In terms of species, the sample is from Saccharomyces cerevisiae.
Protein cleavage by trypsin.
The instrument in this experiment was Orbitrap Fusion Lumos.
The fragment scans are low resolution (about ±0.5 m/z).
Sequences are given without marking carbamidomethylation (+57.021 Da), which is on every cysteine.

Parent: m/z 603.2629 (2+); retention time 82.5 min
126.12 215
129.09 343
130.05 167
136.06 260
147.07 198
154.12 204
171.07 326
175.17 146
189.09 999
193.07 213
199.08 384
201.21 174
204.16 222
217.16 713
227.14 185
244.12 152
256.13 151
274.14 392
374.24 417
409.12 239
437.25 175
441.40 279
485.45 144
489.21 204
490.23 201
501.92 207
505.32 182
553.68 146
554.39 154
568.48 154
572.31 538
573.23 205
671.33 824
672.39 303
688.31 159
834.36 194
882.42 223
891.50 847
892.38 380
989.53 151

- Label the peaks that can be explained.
    147.07 y1 +K
  204.16 y2 +G
  374.24 y4 +GL
  489.21 y5 +D
  989.53 y9
  217.16 b2 +SE
  274.14 b3 +G
  437.25 b4 +Y
  129.09 y1-H2O
  572.31 y6-H3PO4
  671.33 y7-H3PO4
  834.36 y8-H3PO4
  891.50 y9-H3PO4
  199.08 b2-H2O
  256.13 b3-H2O
  189.09 a2
  409.12 a4
  554.39 prec-H3PO4^2
  136.06 immonium Y
  573.23 y6-H3PO4 13C
  672.39 y7-H3PO4 13C
  892.38 y9-H3PO4 13C

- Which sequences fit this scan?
  #1 SEGYVT[+79.9663]DGLGK [0.99]

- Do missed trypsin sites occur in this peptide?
  Zero missed sites.